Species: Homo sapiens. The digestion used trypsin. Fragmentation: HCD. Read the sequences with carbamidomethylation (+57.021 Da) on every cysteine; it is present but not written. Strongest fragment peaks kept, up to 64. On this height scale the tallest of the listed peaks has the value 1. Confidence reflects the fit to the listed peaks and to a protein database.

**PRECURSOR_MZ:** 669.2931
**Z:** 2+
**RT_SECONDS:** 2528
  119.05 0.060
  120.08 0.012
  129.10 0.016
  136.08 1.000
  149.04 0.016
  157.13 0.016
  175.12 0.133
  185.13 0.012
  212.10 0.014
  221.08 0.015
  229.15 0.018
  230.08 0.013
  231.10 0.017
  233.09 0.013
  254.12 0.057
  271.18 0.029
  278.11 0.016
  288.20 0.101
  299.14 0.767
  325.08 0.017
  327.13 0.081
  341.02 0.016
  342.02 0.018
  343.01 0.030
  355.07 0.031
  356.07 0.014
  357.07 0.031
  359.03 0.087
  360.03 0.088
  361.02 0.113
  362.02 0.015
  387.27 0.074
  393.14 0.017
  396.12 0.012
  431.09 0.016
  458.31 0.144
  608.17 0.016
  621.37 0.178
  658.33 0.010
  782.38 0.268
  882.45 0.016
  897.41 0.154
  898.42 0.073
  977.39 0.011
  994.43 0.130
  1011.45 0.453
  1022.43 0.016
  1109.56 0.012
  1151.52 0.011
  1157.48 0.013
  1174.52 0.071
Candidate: YYN(+0.98)DCYAVLR
ID confidence: very high
Molecular formula: C60H84N14O19S | Monoisotopic mass: 1336.5758 Da | Explained intensity: 69% | Bonds covered: 7 of 9 | Observed mass: 1336.572 Da | Stretches of unproven order: N3-C5
Matched peaks:
136.08 immonium Y
175.12 y1
271.18 y2-NH3
288.20 y2
299.14 a2
327.13 b2
387.27 y3
458.31 y4
621.37 y5
994.43 y8-NH3
1011.45 y8
1174.52 y9